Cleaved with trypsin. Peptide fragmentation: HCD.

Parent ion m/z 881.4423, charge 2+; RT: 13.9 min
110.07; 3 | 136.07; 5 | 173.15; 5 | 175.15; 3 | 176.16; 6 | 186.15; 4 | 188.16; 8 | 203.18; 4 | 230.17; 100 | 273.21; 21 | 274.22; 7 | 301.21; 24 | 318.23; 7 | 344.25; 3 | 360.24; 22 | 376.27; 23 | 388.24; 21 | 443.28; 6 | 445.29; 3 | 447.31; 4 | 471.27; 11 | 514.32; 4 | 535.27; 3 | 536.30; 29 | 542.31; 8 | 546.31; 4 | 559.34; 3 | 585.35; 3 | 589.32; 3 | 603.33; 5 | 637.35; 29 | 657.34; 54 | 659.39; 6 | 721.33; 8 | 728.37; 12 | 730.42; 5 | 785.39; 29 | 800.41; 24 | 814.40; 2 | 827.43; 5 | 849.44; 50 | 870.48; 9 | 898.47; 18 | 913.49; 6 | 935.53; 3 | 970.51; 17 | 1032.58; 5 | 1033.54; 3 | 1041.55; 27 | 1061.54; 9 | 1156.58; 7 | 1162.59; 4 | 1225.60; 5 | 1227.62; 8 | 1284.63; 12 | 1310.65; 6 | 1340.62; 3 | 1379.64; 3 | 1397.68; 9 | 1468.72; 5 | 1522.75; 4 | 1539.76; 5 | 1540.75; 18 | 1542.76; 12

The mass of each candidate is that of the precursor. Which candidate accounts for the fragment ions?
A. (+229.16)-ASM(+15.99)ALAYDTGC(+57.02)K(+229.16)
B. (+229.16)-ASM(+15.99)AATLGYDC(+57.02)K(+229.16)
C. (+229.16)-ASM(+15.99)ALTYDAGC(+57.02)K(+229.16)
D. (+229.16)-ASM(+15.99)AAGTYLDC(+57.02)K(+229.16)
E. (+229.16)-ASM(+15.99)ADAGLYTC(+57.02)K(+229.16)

E

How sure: 99%
Peaks accounted for: 136.07 Y immonium | 230.17 intact tag | 273.21 a1 | 301.21 b1 | 360.24 a2 | 376.27 y1 | 388.24 b2 | 471.27 b3-CH4SO | 535.27 b3 | 536.30 y2 | 542.31 b4-CH4SO | 637.35 y3 | 657.34 b5-CH4SO | 721.33 b5 | 728.37 b6-CH4SO | 785.39 b7-CH4SO | 800.41 y4 | 849.44 prec-CH4SO^2+ | 898.47 b8-CH4SO | 913.49 y5 | 970.51 y6 | 1041.55 y7 | 1061.54 b9-CH4SO | 1156.58 y8 | 1162.59 b10-CH4SO | 1227.62 y9 | 1310.65 y10-CH4SO | 1397.68 y11-CH4SO